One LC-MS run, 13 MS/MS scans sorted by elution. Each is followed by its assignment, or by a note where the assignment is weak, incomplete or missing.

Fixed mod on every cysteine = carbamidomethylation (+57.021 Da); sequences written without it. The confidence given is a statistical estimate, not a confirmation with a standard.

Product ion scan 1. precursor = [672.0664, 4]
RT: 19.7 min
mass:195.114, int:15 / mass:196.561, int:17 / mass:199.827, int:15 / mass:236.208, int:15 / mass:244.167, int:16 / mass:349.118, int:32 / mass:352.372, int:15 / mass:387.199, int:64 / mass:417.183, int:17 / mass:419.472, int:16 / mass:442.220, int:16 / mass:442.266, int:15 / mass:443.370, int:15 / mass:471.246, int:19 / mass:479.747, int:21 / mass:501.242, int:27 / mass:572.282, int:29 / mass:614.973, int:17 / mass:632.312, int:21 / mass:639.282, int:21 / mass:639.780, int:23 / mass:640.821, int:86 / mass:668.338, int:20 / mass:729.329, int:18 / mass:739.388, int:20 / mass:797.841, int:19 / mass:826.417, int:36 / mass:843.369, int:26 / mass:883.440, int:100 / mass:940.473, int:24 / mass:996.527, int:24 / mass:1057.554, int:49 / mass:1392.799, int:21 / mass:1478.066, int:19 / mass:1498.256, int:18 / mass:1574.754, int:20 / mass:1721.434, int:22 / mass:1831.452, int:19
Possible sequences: {"KKPVDESSSVPATGGSNSNNNNNPDR": "60%", "another sequence or form": "40%"}
Fragment matches: 387.199 -> y3; 501.242 -> y4; 729.329 -> y6; 843.369 -> y7; 479.747 -> b9^2; 1057.554 -> b10; 614.973 -> b19^3; 940.473 -> b9-H2O

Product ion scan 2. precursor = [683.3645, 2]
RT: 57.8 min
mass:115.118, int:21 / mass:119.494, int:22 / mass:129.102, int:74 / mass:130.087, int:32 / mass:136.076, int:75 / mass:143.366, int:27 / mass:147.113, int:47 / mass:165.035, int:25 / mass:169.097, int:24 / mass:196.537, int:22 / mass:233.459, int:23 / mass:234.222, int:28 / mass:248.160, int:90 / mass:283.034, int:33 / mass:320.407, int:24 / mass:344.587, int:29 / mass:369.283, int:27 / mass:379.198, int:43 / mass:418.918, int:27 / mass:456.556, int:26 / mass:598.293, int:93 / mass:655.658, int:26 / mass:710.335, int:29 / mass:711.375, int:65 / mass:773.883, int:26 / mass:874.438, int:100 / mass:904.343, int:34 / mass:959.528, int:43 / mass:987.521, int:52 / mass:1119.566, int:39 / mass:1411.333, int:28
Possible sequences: {"SRAPADLYLMTK": "99%"}
Modifications: none; Elemental formula: C60H100N16O18S; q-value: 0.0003; Species: Sparus aurata; Residues whose order the peaks leave open: S1-D6
Fragment matches: 147.113 -> y1; 248.160 -> y2; 379.198 -> y3; 598.293 -> b6; 711.375 -> b7; 874.438 -> b8; 987.521 -> b9; 129.102 -> y1-H2O; 130.087 -> y1-NH3; 959.528 -> a9; 169.097 -> int. AP; 136.076 -> Y immonium

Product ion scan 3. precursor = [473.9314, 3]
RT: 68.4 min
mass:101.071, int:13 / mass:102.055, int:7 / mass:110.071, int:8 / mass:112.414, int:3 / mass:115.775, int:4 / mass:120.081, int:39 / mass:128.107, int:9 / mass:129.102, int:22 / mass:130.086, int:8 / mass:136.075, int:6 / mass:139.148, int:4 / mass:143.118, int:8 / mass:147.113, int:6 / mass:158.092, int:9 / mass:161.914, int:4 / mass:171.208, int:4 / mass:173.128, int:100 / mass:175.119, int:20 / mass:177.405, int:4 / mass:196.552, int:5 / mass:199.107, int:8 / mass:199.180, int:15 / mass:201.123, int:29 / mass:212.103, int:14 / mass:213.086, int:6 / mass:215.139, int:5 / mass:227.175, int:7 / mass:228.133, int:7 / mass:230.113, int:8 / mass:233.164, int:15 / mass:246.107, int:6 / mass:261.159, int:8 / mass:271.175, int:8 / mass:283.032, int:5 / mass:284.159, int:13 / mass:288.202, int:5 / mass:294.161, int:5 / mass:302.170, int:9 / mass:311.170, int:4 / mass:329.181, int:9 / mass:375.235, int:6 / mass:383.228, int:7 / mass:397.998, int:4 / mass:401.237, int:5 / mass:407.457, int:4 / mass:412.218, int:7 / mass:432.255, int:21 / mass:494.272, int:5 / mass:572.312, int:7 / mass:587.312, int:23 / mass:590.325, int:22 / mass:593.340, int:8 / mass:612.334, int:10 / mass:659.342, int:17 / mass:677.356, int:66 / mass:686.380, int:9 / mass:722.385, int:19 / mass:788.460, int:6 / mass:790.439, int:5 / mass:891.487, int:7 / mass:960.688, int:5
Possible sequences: {"SITVQTISGTGSLR": "99%"}
Modifications: none; Elemental formula: C59H106N18O22; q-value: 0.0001; Species: Sparus aurata; Residues whose order the peaks leave open: S1-I2, G9-T10
Fragment matches: 175.119 -> y1; 288.202 -> y2; 375.235 -> y3; 432.255 -> y4; 590.325 -> y6; 677.356 -> y7; 790.439 -> y8; 891.487 -> y9; 201.123 -> b2; 302.170 -> b3; 401.237 -> b4; 158.092 -> y1-NH3; 271.175 -> y2-NH3; 572.312 -> y6-H2O; 659.342 -> y7-H2O; 284.159 -> b3-H2O; 383.228 -> b4-H2O; 612.334 -> b6-H2O; 173.128 -> a2; 212.103 -> int. QT-H2O; 215.139 -> int. IT; 228.133 -> int. VQ; 230.113 -> int. QT; 246.107 -> int. SGT; 311.170 -> int. TVQ-H2O; 329.181 -> int. TVQ; 101.071 -> Q immonium

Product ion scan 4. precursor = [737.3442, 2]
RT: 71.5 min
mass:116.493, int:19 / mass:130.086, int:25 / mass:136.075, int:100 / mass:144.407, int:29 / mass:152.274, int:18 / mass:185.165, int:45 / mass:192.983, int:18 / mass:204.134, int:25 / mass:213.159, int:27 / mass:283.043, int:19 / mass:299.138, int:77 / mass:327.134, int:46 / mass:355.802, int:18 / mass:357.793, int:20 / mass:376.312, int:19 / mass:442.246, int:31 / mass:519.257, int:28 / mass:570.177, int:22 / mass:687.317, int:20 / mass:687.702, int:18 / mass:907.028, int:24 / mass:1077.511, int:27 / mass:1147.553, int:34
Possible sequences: {"YYAGWADKWEGK": "90%"}
Modifications: none; Elemental formula: C71H92N16O19; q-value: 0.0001; Residues whose order the peaks leave open: A3-K8, W9-E10, G11-K12
Fragment matches: 204.134 -> y2; 519.257 -> y4; 1147.553 -> y10; 327.134 -> b2; 130.086 -> y1-NH3; 299.138 -> a2; 136.075 -> Y immonium

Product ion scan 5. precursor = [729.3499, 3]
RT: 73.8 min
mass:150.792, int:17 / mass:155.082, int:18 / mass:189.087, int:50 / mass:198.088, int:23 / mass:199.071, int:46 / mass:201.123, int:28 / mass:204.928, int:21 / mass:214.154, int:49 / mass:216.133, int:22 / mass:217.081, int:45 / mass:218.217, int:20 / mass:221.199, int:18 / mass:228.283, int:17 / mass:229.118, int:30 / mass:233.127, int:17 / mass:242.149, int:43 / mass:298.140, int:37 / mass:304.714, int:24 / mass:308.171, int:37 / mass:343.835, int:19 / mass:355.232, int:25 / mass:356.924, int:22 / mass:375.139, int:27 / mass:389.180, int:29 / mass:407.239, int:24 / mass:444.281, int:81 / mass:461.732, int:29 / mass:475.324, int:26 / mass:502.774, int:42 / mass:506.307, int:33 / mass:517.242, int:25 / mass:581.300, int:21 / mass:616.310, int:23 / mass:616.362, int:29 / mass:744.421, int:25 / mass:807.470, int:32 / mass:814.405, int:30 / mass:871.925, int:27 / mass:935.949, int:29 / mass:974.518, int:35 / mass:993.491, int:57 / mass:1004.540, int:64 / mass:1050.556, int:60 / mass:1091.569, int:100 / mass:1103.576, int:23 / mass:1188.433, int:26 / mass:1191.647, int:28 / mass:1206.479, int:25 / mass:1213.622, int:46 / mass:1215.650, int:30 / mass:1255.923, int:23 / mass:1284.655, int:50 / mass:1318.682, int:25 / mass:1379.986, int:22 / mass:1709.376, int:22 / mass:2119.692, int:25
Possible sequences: {"DTVENSQQAYQDAFNISKK": "90%"}
Modifications: none; Elemental formula: C93H144N26O35; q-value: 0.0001; Species: Sparus aurata; Residues whose order the peaks leave open: D1-T2, E4-N5, S6-Q8, Q11-D12, A13-N15, I16-K19
Fragment matches: 475.324 -> y4; 807.470 -> y7; 1050.556 -> y9; 1213.622 -> y10; 1284.655 -> y11; 814.405 -> y14^2; 935.949 -> y16^2; 217.081 -> b2; 199.071 -> b2-H2O; 298.140 -> b3-H2O; 189.087 -> a2
Likely co-fragmented peptide: LGHVVMGNNAVSPYQQVIEK/3 at m/z 728.38, with 308.171 -> b3; 407.239 -> b4; 506.307 -> b5; 616.362 -> y5; 744.421 -> y6; 993.491 -> b10; 1004.540 -> y8; 1091.569 -> y9

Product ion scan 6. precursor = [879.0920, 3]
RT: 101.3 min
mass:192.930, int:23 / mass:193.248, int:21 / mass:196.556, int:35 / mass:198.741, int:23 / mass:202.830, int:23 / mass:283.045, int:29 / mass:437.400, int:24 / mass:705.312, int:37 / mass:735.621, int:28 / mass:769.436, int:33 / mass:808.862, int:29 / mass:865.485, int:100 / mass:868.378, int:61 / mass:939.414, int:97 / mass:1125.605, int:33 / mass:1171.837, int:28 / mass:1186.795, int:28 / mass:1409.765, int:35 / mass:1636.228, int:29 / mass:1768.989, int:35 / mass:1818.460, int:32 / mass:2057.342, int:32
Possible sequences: {"NIVRLPGDPYLEDDVAYNSEAER": "60%", "another sequence or form": "40%"}
Fragment matches: 705.312 -> y6; 868.378 -> y7; 939.414 -> y8; 865.485 -> b8; 1125.605 -> b10

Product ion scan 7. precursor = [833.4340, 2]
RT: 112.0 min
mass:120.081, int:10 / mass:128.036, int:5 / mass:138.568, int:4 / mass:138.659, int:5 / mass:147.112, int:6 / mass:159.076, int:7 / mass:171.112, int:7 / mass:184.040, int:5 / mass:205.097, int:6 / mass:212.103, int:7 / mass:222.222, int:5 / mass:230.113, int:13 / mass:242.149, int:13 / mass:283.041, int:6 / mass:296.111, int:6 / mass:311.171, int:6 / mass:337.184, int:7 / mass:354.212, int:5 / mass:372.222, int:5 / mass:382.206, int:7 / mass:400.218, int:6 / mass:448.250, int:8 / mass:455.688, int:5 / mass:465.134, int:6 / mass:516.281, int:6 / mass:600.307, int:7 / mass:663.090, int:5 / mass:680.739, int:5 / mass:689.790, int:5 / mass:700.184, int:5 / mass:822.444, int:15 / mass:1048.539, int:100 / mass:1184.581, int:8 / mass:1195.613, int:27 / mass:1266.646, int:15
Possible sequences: {"GLASAAFPEGAFVSVSR": "90%"}
Modifications: none; Elemental formula: C75H116N20O23; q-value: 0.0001; Species: Sparus aurata; Residues whose order the peaks leave open: G1-L2, S4-A5, P8-E9, G10-V13, S14-R17
Fragment matches: 448.250 -> y4; 822.444 -> y8; 1048.539 -> y10; 1195.613 -> y11; 1266.646 -> y12; 171.112 -> b2; 242.149 -> b3; 400.218 -> b5; 311.171 -> b4-H2O; 382.206 -> b5-H2O; 600.307 -> b7-H2O; 372.222 -> a5; 159.076 -> int. AS; 212.103 -> int. ASA-H2O; 230.113 -> int. ASA; 120.081 -> F immonium

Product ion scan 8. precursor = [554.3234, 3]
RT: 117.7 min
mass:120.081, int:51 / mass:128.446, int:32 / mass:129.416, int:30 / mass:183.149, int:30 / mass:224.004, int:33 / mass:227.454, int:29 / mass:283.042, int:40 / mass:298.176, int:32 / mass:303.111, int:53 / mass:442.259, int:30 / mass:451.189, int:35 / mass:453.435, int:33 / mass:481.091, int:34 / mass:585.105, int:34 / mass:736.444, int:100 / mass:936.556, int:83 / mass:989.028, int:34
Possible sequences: {"MGNIVPLSLPHITIR": "60%", "another sequence or form": "40%"}
Fragment matches: 736.444 -> y6; 936.556 -> y8; 303.111 -> b3; 298.176 -> int. PLS

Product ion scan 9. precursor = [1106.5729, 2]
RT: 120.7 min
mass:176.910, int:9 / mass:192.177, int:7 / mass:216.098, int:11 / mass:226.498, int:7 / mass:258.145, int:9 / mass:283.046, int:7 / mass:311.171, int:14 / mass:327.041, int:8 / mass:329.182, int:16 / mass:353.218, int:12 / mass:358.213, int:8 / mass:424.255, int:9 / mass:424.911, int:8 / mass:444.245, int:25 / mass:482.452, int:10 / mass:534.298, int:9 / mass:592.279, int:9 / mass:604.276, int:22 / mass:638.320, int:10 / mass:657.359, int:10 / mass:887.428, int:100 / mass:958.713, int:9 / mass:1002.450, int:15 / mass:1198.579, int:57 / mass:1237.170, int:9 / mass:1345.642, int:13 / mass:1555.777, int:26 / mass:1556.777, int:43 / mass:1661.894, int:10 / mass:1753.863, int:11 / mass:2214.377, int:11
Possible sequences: {"AVASLNTPLFPVDPSVCPAEK": "90%"}
Modifications: only the fixed ones; Elemental formula: C99H158N24O31S; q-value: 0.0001; Species: Sparus aurata; Residues whose order the peaks leave open: A1-S4, L5-T7, P8-L9, P11-V12, P14-V16, P18-K21
Fragment matches: 444.245 -> y4; 604.276 -> y5; 887.428 -> y8; 1002.450 -> y9; 1198.579 -> y11; 1345.642 -> y12; 1555.777 -> y14; 329.182 -> b4; 657.359 -> b7; 258.145 -> y2-H2O; 311.171 -> b4-H2O; 424.255 -> b5-H2O; 216.098 -> int. NT; 358.213 -> int. PLF; 1556.777 -> y14 iso1

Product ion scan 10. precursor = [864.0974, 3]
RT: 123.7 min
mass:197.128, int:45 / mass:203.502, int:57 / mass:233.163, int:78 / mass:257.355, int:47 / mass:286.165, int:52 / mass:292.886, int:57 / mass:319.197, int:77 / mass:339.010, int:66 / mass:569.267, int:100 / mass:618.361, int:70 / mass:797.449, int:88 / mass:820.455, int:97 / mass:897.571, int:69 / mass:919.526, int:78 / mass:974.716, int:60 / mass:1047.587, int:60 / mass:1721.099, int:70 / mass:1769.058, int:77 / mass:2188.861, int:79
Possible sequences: {"SASSHVPLTFDSNAEQVTTWLTAK": "90%"}
Modifications: none; Elemental formula: C114H176N30O39; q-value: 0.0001; Species: Sparus aurata; Residues whose order the peaks leave open: S1-V6, P7-E15, W20-L21, T22-K24
Fragment matches: 319.197 -> y3; 618.361 -> y5; 820.455 -> y7; 919.526 -> y8; 1047.587 -> y9; 569.267 -> b6

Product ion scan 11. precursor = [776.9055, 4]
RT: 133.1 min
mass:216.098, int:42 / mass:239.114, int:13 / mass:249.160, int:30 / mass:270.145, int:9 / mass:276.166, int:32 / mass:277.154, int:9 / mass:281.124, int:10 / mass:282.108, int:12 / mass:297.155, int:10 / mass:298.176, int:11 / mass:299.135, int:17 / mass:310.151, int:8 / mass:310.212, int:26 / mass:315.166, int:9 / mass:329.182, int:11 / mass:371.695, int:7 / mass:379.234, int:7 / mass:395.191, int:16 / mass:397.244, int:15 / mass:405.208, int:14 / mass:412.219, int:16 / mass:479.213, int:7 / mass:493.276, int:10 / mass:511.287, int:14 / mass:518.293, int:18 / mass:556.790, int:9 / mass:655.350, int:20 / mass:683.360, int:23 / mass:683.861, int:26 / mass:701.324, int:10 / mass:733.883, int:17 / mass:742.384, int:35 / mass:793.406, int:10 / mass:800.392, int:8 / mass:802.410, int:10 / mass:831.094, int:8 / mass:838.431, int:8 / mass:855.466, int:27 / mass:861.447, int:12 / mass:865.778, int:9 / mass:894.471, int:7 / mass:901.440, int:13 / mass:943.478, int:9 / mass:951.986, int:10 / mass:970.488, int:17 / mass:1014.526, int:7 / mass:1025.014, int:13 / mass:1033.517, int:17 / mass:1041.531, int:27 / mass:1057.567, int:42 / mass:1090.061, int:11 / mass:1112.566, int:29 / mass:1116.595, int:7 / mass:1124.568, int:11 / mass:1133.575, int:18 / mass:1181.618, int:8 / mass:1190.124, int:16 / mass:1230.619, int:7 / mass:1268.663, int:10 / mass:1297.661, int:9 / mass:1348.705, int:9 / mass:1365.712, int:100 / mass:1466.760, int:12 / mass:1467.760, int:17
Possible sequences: {"NSPLVSQLSLYDIAHTPGVAADLSHIETR": "99%"}
Modifications: none; Elemental formula: C136H218N38O45; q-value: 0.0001; Species: Sparus aurata; Residues whose order the peaks leave open: N1-P3, S6-Q7, I13-A14, G18-V19, T28-R29
Fragment matches: 276.166 -> y2; 405.208 -> y3; 518.293 -> y4; 655.350 -> y5; 742.384 -> y6; 371.695 -> y6^2; 855.466 -> y7; 970.488 -> y8; 1041.531 -> y9; 1112.566 -> y10; 556.790 -> y10^2; 1268.663 -> y12; 1365.712 -> y13; 683.360 -> y13^2; 1466.760 -> y14; 733.883 -> y14^2; 802.410 -> y15^2; 894.471 -> y17^2; 951.986 -> y18^2; 1033.517 -> y19^2; 1090.061 -> y20^2; 1133.575 -> y21^2; 1190.124 -> y22^2; 1297.661 -> y24^2; 299.135 -> b3; 412.219 -> b4; 511.287 -> b5; 793.406 -> y15-H2O^2; 943.478 -> y18-NH3^2; 1025.014 -> y19-NH3^2; 1124.568 -> y21-H2O^2; 281.124 -> b3-H2O; 282.108 -> b3-NH3; 395.191 -> b4-NH3; 493.276 -> b5-H2O; 861.447 -> b16-H2O^2; 216.098 -> int. SQ; 239.114 -> int. HT; 249.160 -> int. LY-CO; 277.154 -> int. LY; 297.155 -> int. VSQ-H2O; 298.176 -> int. SPL; 310.151 -> int. AHT; 310.212 -> int. PLV; 315.166 -> int. VSQ; 329.182 -> int. SQL; 397.244 -> int. SPLV; 479.213 -> int. SLYD; 683.861 -> y13^2 iso1; 1467.760 -> y14 iso1

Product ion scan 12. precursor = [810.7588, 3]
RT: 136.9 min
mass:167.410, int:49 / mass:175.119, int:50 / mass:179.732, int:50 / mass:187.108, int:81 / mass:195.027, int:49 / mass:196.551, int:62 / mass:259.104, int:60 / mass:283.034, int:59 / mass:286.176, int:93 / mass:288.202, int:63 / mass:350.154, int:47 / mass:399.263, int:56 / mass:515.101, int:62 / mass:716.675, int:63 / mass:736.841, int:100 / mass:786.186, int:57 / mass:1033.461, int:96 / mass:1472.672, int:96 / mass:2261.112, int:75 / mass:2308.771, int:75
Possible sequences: {"SVVLYVILAPYDNEQSDLVHR": "90%"}
Modifications: none; Elemental formula: C110H172N28O34; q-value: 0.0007; Species: Sparus aurata; Residues whose order the peaks leave open: S1-V2, Y5-A9, P10-H20
Fragment matches: 175.119 -> y1; 1472.672 -> y12; 736.841 -> y12^2; 187.108 -> b2; 286.176 -> b3; 399.263 -> b4

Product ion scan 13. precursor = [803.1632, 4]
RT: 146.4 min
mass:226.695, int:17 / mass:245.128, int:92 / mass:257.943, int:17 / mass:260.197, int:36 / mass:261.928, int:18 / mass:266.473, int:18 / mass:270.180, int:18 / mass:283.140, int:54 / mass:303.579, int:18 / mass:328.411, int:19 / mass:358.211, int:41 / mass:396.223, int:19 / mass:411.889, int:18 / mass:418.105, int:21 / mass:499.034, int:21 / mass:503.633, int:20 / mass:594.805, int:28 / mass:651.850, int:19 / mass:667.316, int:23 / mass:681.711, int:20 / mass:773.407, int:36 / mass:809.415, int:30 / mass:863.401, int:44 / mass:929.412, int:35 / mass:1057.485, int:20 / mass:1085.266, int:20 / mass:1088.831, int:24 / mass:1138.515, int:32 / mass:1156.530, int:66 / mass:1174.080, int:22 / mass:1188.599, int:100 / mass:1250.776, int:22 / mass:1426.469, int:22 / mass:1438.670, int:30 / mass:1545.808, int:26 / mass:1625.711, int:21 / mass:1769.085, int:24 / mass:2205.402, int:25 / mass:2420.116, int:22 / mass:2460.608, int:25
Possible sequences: {"GLTDLTHAMDTPANIIPFLPGHFEVFDLK": "60%", "another sequence or form": "40%"}
Fragment matches: 260.197 -> y2; 1188.599 -> y10; 594.805 -> y10^2; 1545.808 -> y13; 773.407 -> y13^2; 809.415 -> b8; 1156.530 -> b11; 1438.670 -> b14; 1138.515 -> b11-H2O; 283.140 -> int. PAN; 358.211 -> int. IPF; 396.223 -> int. PANI; 667.316 -> int. PGHFEV

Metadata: Source organism: Sparus aurata. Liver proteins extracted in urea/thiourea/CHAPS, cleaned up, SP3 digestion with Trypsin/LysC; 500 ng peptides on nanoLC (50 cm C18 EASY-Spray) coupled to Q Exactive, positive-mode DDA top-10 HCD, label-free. Proteins were cut into peptides with trypsin. Instrument used: Q Exactive.